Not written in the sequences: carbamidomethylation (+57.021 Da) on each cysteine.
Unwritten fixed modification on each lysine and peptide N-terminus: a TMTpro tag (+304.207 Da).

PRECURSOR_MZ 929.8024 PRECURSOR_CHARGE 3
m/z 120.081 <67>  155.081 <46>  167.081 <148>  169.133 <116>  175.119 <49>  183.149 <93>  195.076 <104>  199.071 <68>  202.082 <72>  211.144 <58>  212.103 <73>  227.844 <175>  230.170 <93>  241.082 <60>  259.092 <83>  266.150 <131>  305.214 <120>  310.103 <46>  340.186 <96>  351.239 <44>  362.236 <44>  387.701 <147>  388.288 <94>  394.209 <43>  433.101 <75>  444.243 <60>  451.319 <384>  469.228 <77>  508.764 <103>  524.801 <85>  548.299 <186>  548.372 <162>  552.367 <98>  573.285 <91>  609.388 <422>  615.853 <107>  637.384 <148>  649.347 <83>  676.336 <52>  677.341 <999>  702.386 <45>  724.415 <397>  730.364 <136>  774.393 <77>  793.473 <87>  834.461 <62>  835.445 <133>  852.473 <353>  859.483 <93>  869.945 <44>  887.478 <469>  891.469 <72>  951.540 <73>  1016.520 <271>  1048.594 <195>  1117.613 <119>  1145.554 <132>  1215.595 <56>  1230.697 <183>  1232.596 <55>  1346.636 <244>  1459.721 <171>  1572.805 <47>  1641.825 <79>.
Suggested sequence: GGEEPIEESNILS(ph)PVQDGTK - almost certain, 99%
Calculated monoisotopic mass: 2786.3872 Da | Mass error: -0.7 ppm | Intensity explained: 71% | Bonds covered: 18 of 19 | Taxon: Homo sapiens | Residues the ladder does not order: G2-E3
Ion assignments: 451.319 y1, 552.367 y2, 609.388 y3, 724.415 y4, 852.473 y5, 951.540 y6, 1048.594 y7, 524.801 y7^2, 1215.595 y8, 362.236 b1, 548.299 b3, 677.341 b4, 774.393 b5, 887.478 b6, 1016.520 b7, 1145.554 b8, 1232.596 b9, 1346.636 b10, 1459.721 b11, 1572.805 b12, 834.461 y5-18, 835.445 y5-17, 1117.613 y8-98, 1230.697 y9-98, 615.853 y9-98^2, 1641.825 b13-98, 649.347 a4, 859.483 a6, 183.149 PI-28 internal, 202.082 SN internal, 211.144 PI internal, 241.082 EE-18 internal, 259.092 EE internal, 340.186 EPI internal, 469.228 EEPI internal, 305.214 intact tag

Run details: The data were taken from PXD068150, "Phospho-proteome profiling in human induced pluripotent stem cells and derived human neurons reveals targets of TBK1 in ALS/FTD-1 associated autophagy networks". The origin of the sample is Homo sapiens. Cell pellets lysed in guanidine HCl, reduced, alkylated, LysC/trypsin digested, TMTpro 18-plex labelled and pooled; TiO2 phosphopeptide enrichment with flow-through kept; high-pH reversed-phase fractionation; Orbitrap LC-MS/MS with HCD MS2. Sample details: method: TMTpro 18-plex, Orbitrap HCD MS2. Proteolysis: trypsin. Precursors were fragmented using HCD.